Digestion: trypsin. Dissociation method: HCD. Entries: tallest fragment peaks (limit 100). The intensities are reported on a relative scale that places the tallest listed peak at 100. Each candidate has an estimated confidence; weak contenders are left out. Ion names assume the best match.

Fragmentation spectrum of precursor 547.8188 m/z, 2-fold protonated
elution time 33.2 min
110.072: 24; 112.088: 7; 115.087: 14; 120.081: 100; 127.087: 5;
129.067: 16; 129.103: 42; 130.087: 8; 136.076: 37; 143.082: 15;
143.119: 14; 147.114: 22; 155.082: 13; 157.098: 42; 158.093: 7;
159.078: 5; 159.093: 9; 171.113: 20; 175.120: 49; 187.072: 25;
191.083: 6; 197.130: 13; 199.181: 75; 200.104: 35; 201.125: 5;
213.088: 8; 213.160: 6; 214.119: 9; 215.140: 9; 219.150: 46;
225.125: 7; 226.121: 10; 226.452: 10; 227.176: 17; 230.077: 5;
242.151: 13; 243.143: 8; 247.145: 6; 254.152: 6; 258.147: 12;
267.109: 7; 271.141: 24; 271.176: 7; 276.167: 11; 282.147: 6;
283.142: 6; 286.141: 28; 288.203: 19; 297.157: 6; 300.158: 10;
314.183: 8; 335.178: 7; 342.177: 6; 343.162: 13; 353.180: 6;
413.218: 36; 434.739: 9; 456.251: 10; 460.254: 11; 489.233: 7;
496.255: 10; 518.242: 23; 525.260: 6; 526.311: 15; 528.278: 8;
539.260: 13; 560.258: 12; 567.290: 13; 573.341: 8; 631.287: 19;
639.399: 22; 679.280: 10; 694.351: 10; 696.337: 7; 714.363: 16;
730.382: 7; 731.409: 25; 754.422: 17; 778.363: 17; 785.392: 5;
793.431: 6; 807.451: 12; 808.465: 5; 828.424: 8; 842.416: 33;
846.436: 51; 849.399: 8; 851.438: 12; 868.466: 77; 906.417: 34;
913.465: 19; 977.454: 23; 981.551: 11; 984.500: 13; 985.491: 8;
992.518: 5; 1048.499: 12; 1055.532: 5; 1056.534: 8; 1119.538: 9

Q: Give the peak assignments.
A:
| m/z | ion |
|---|---|
| 110.072 | imm. H |
| 112.088 | imm. R-NH3 |
| 158.093 | y1-NH3 |
| 175.120 | y1 |
| 199.181 | a2 |
| 227.176 | b2 |
| 276.167 | y2 |
| 343.162 | internal-IND |
| 434.739 | y7++ |
| 456.251 | b4 |
| 526.311 | y4 |
| 639.399 | y5 |
| 754.422 | y6 |
| 851.438 | y7-NH3 |
| 868.466 | y7 |
| 981.551 | y8 |

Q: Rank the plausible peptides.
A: LINDLLHTR
Assignment confidence: confident
Lower-ranked matches: none

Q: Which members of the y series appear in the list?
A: y1, y2, y4, y5, y6, y7 and y8.